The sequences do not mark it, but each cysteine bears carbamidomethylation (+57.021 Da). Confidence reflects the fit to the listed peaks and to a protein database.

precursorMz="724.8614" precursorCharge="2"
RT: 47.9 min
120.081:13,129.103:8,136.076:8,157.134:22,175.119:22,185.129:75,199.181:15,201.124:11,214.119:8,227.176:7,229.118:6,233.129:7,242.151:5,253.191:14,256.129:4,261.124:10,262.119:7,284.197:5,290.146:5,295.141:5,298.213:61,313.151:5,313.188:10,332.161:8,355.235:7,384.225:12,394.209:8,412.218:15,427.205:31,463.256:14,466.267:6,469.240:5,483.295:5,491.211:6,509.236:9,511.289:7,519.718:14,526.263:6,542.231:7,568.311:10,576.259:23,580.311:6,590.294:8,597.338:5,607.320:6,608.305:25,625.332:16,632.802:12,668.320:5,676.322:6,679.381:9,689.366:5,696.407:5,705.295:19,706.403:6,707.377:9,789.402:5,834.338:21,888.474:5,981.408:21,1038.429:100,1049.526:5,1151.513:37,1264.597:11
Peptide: LALLGFEYDHDR [99%]
Molecular formula: C66H97N17O20
Theoretical neutral mass: 1447.7096 Da
Matched intensity: 62%
Bond coverage: 11 of 11
Protein match: Acetate kinase (ackA, Q7N2I1)
Protein positions: 349-360
Residues whose order the peaks leave open: none
Marked peaks: 1038.43 y8, 185.13 b2, 298.21 b3, 1151.51 y9, 427.21 y3, 576.26 y9 2+, 175.12 y1, 157.13 a2, 981.41 y7, 834.34 y6, 705.30 y5, 199.18 internal LL-CO, 519.72 y8 2+, 120.08 imm F, 632.80 y10 2+, 1264.60 y10, 136.08 imm Y, 542.23 y4, 227.18 internal LL, 355.24 internal ALLG, 491.21 y7 2+, 668.32 y11 2+, 284.20 internal LLG, 290.15 y2

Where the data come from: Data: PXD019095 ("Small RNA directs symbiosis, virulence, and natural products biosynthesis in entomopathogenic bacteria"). Organism of origin: Photorhabdus laumondii. The proteins were cleaved with trypsin. Instrument: Q Exactive.